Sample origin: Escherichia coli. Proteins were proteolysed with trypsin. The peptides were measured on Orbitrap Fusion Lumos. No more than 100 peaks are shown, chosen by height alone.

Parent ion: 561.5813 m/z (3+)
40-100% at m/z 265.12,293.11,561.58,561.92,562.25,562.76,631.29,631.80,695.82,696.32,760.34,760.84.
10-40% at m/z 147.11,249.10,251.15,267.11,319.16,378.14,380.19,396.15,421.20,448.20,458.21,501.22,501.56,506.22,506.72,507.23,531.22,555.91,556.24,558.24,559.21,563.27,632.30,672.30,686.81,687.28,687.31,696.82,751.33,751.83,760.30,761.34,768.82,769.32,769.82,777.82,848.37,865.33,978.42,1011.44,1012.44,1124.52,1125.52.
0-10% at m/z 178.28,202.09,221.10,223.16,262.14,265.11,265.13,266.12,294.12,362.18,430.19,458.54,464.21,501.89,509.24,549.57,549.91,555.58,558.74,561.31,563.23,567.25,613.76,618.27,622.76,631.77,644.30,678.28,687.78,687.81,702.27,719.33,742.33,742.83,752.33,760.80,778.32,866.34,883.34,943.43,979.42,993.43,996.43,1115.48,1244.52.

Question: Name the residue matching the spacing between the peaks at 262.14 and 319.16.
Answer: Observed 57.02, residue mass 57.02, matched to glycine (G).

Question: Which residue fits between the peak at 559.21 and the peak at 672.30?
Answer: Peak-to-peak difference 113.09; matches leucine or isoleucine (L/I), residue mass 113.08.

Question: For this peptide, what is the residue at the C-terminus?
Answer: K = lysine.

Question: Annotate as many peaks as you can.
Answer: {"147.11": "y1", "262.14": "y2", "319.16": "y3", "448.20": "y4", "563.23": "y5", "719.33": "y6", "848.37": "y7", "1011.44": "y8", "506.22": "y8²⁺", "1124.52": "y9", "631.29": "y10²⁺", "421.20": "y10³⁺", "695.82": "y11²⁺", "464.21": "y11³⁺", "760.34": "y12²⁺", "507.23": "y12³⁺", "293.11": "b2", "559.21": "b4", "672.30": "b5", "618.27": "b9²⁺", "768.82": "b12²⁺", "430.19": "y4-H2O", "993.43": "y8-H2O", "686.81": "y11-H2O²⁺", "751.33": "y12-H2O²⁺", "760.30": "b12-NH3²⁺", "265.12": "a2", "531.22": "a4", "644.30": "a5", "555.58": "precursor-H2O³⁺", "555.91": "precursor-NH3³⁺", "561.58": "precursor³⁺", "223.16": "int(HL-CO)", "249.10": "int(EH-H2O)", "251.15": "int(HL)", "267.11": "int(EH)", "362.18": "int(EHL-H2O)", "378.14": "int(EEH-H2O)", "380.19": "int(EHL)", "396.15": "int(EEH)", "509.24": "int(EEHL)", "266.12": "a2 isotope", "294.12": "b2 isotope", "506.72": "y8²⁺ isotope", "556.24": "precursor-NH3³⁺ isotope", "561.92": "precursor³⁺ isotope", "562.25": "precursor³⁺ 2nd isotope", "631.80": "y10²⁺ isotope", "632.30": "y10²⁺ 2nd isotope", "687.31": "y11-H2O²⁺ isotope", "687.81": "y11-H2O²⁺ 2nd isotope", "696.32": "y11²⁺ isotope", "696.82": "y11²⁺ 2nd isotope", "751.83": "y12-H2O²⁺ isotope", "752.33": "y12-H2O²⁺ 2nd isotope", "760.80": "b12-NH3²⁺ isotope", "760.84": "y12²⁺ isotope", "761.34": "y12²⁺ 2nd isotope", "769.32": "b12²⁺ isotope", "769.82": "b12²⁺ 2nd isotope", "1012.44": "y8 isotope", "1125.52": "y9 isotope"}

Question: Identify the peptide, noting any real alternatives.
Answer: YEEHLYERDEGDK (confident)